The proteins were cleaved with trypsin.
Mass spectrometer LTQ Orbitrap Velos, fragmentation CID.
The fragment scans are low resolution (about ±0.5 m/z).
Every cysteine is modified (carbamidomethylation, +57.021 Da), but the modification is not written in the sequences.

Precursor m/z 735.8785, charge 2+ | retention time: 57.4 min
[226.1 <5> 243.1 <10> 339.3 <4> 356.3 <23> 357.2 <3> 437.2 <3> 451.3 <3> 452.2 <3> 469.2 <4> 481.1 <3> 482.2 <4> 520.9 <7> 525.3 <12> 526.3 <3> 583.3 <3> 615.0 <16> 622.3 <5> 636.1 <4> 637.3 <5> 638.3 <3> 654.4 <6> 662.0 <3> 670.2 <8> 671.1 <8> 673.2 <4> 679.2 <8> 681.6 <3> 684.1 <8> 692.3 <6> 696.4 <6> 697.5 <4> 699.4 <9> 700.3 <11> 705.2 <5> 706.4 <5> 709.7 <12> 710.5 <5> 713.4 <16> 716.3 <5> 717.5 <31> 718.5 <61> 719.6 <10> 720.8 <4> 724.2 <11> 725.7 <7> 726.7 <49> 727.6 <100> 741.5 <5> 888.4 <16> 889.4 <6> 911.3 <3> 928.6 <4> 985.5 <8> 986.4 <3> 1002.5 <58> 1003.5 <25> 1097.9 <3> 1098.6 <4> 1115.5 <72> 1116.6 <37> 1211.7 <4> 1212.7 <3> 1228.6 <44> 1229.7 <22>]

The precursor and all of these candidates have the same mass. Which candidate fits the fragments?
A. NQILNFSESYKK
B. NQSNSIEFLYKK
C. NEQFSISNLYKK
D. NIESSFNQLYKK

A, which is NQILNFSESYKK. b and y ions matched in the spectrum: 13 for A, 4 for B, 2 for C and 3 for D.

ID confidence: 90%
Marked peaks: 525.3 (y4), 654.4 (y5 +E), 741.5 (y6 +S), 888.4 (y7 +F), 1002.5 (y8 +N), 1115.5 (y9 +L), 1228.6 (y10 +I), 615.0 (y10++), 679.2 (y11++ +Q), 243.1 (b2 +NQ), 356.3 (b3 +I), 469.2 (b4 +L), 583.3 (b5 +N), 637.3 (y5-NH3), 724.2 (y6-NH3), 985.5 (y8-NH3), 1098.6 (y9-NH3), 1211.7 (y10-NH3), 226.1 (b2-NH3), 451.3 (b4-H2O), 452.2 (b4-NH3), 713.4 (b6-NH3), 726.7 (p-H2O++), 357.2 (b3 iso1), 526.3 (y4 iso1), 889.4 (y7 iso1), 986.4 (y8-NH3 iso1), 1003.5 (y8 iso1), 1116.6 (y9 iso1), 1212.7 (y10-NH3 iso1), 1229.7 (y10 iso1)